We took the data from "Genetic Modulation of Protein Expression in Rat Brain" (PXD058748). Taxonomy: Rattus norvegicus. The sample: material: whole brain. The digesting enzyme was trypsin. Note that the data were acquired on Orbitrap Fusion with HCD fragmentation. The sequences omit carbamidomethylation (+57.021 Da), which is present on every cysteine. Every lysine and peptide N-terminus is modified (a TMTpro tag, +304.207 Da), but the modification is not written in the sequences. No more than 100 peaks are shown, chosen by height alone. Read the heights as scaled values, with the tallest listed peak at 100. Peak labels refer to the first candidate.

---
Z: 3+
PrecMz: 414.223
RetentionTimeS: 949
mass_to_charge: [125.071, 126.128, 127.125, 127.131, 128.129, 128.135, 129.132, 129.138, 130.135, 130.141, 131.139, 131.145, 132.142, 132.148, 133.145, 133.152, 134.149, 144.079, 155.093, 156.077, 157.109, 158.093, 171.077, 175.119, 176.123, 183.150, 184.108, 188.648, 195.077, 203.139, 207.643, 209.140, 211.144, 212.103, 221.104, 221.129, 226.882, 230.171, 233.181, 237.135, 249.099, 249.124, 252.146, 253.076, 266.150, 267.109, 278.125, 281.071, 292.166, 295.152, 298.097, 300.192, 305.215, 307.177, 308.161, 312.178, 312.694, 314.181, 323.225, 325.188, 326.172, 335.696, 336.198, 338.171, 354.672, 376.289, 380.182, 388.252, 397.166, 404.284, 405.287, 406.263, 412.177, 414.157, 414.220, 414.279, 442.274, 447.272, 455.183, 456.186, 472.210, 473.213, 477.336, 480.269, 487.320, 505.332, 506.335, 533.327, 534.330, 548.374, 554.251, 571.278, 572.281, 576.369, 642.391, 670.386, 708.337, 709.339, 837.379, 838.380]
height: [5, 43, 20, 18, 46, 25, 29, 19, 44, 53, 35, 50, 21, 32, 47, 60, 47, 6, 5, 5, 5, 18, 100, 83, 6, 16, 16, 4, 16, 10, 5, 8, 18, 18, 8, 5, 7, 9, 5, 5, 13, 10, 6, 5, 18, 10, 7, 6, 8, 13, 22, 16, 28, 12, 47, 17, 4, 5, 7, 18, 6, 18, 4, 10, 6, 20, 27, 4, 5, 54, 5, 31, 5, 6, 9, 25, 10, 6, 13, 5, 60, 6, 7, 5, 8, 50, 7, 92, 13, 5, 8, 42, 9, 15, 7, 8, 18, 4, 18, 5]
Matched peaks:
175.119 y1
312.178 y2
472.210 y3
571.278 y4
708.337 y5
354.672 y5^2+
837.379 y6
404.284 b1
533.327 b2
670.386 b3
335.696 b3^2+
157.109 y1-18
158.093 y1-17
295.152 y2-17
455.183 y3-17
554.251 y4-17
376.289 a1
505.332 a2
642.391 a3
414.220 p^3+
209.140 internal HV-28
237.135 internal HV
249.099 internal EH-18
267.109 internal EH
298.097 internal CH
397.166 internal HVC
305.215 intact tag
126.128 reporter
127.125 reporter
127.131 reporter
128.129 reporter
128.135 reporter
129.132 reporter
129.138 reporter
130.135 reporter
130.141 reporter
131.139 reporter
131.145 reporter
132.142 reporter
132.148 reporter
133.145 reporter
133.152 reporter
134.149 reporter
176.123 y1 M+1
336.198 b3^2+ M+1
405.287 b1 M+1
456.186 y3-17 M+1
473.213 y3 M+1
506.335 a2 M+1
534.330 b2 M+1
572.281 y4 M+1
709.339 y5 M+1
838.380 y6 M+1
Suggested sequence: VEHVCHR
Confidence: 0.99
Theoretical neutral mass: 1239.6467 Da
Explained intensity: 69%
Bond coverage: 6 of 6
Precursor neutral mass: 1239.647 Da
Residues whose order the peaks leave open: none